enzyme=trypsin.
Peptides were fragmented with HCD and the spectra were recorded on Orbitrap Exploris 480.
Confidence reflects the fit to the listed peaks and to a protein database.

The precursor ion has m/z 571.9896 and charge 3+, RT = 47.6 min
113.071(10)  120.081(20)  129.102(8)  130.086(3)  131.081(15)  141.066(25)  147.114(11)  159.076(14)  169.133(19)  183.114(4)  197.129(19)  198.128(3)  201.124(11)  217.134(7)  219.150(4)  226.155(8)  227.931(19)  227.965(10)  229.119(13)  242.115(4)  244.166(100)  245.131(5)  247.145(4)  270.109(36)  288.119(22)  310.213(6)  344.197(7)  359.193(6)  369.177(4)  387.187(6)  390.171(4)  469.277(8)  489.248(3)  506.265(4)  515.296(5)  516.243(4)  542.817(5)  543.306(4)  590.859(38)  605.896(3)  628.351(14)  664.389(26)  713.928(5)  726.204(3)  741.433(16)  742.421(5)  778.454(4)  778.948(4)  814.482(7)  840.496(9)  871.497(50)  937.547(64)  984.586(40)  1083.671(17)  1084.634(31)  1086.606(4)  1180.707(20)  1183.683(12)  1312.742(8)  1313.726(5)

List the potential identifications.
GTEVFPVLGSVLRDPK [secure]

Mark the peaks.
imm F (120.081), y1-H2O (129.102), y1-NH3 (130.086), a2 (131.081), b2-H2O (141.066), y1 (147.114), b2 (159.076), int(PV-CO) (169.133), int(PV) (197.129), int(EV-CO) (201.124), int(FP-CO) (217.134), int(VF-CO) (219.150), y2-H2O (226.155), int(EV) (229.119), y2 (244.166), int(FP) (245.131), int(VF) (247.145), b3-H2O (270.109), b3 (288.119), int(PVL) (310.213), int(VFP) (344.197), y3 (359.193), b4-H2O (369.177), b4 (387.187), y4 (515.296), b5-H2O (516.243), y11 2+ (590.859), y12 2+ (664.389), y13 2+ (713.928), y14 2+ (778.454), y7 (814.482), y8 (871.497), y9 (984.586), y10 (1083.671), y11 (1180.707)

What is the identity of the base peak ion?
Peak m/z 244.166 -> y2: the last 2 residues (PK), charge 1+.